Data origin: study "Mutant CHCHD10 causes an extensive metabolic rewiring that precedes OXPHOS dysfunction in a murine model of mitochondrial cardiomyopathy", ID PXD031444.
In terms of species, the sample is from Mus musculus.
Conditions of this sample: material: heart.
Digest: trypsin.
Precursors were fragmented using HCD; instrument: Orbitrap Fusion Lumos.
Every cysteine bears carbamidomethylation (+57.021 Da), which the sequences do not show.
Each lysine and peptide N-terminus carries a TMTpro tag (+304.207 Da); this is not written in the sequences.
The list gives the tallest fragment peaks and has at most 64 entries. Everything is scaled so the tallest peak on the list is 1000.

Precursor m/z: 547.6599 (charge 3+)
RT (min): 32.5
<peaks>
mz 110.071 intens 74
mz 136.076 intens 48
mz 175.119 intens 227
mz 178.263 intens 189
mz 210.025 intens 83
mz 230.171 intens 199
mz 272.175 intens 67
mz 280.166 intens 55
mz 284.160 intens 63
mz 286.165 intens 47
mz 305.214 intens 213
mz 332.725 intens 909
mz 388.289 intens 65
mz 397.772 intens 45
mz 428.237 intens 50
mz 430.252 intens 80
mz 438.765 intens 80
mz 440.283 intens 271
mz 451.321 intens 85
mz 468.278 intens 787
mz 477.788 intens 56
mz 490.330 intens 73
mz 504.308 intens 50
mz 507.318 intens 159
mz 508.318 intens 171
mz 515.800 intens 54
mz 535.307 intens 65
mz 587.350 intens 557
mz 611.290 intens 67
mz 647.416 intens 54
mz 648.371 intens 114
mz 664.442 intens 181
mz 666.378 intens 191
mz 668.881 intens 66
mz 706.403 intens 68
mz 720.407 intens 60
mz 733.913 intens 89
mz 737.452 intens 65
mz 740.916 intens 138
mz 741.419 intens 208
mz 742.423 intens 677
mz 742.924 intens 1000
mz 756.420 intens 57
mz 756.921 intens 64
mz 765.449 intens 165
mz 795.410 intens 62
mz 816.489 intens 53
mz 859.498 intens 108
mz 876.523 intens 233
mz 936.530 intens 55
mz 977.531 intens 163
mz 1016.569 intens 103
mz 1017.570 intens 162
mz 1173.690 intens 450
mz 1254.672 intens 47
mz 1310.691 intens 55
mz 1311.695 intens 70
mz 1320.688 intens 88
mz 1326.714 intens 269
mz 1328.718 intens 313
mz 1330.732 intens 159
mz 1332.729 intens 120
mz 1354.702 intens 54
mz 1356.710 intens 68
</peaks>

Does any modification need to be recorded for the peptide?
No, nothing to report.

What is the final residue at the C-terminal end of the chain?
Arginine (R)

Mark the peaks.
imm. Y (136.076) | y1 (175.119) | whole tag (305.214) | y3(2+) (332.725) | y5-17(2+) (430.252) | y5(2+) (438.765) | a1 (440.283) | b1 (468.278) | internal GK (490.330) | y8(2+) (587.350) | y3-17 (647.416) | b3-18 (648.371) | y3 (664.442) | b3 (666.378) | a4 (737.452) | b4 (765.449) | y5-17 (859.498) | y5 (876.523) | b6 (977.531) | y8 (1173.690)

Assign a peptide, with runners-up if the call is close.
YPTVPDGKR
Match confidence: 99%

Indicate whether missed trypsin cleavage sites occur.
Missed sites: 1, after K8.

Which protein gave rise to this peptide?
Procollagen-lysine,2-oxoglutarate 5-dioxygenase 1 (Plod1, Q9R0E2), residues 143 to 151 (other genes whose proteins hold it: 1).

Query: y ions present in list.
y1, y3, y5 and y8.